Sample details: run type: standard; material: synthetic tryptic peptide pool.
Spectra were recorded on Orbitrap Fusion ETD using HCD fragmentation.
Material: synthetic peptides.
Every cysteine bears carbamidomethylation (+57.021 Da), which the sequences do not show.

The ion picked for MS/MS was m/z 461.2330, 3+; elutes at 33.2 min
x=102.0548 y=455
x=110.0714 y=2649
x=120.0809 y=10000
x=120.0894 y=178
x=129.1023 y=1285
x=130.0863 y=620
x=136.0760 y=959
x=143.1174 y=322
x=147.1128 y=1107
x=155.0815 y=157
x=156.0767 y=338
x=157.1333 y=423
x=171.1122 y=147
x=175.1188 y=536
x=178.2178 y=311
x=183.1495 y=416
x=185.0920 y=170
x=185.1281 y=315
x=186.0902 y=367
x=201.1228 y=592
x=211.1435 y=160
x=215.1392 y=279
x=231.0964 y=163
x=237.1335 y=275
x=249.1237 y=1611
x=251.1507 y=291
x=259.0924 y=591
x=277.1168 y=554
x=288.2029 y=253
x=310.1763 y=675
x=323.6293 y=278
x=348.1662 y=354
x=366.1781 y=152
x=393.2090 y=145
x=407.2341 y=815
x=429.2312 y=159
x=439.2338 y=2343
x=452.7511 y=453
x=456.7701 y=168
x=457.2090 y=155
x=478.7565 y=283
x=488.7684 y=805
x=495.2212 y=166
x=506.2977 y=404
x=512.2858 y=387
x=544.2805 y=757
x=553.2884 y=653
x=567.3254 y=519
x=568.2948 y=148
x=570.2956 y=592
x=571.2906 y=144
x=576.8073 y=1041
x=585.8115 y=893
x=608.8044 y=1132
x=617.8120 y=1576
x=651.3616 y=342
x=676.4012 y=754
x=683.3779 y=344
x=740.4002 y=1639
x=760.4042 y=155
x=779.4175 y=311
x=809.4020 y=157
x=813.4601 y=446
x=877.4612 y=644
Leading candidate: FEEVHGILM[Oxidation]YK
Assignment confidence: 0.99
Modified residues: oxidation on M9; Formula: C64H96N14O18S; Calculated mass: 1380.6748 Da; Explained intensity: 80%
Ions assigned:
m/z 102.0548: imm. E
m/z 110.0714: imm. H
m/z 120.0809: imm. F
m/z 129.1023: y1-H2O
m/z 130.0863: y1-NH3
m/z 136.0760: imm. Y
m/z 143.1174: internal-GI-CO
m/z 147.1128: y1
m/z 171.1122: internal-GI
m/z 231.0964: internal-EE-CO
m/z 237.1335: internal-VH
m/z 249.1237: a2
m/z 259.0924: internal-EE
m/z 277.1168: b2
m/z 310.1763: y2
m/z 348.1662: internal-EVH-H2O
m/z 366.1781: internal-EVH
m/z 393.2090: y3-CH4SO
m/z 407.2341: y7-CH4SO(2+)
m/z 439.2338: y7(2+)
m/z 456.7701: y8-CH4SO(2+)
m/z 457.2090: y3
m/z 488.7684: y8(2+)
m/z 495.2212: internal-EEVH
m/z 506.2977: y4-CH4SO
m/z 544.2805: y9-H2O(2+)
m/z 553.2884: y9(2+)
m/z 570.2956: y4
m/z 571.2906: y4 isotope
m/z 585.8115: y10-CH4SO(2+)
m/z 608.8044: y10-H2O(2+)
m/z 617.8120: y10(2+)
m/z 676.4012: y6-CH4SO
m/z 683.3779: y5
m/z 740.4002: y6
m/z 813.4601: y7-CH4SO
m/z 877.4612: y7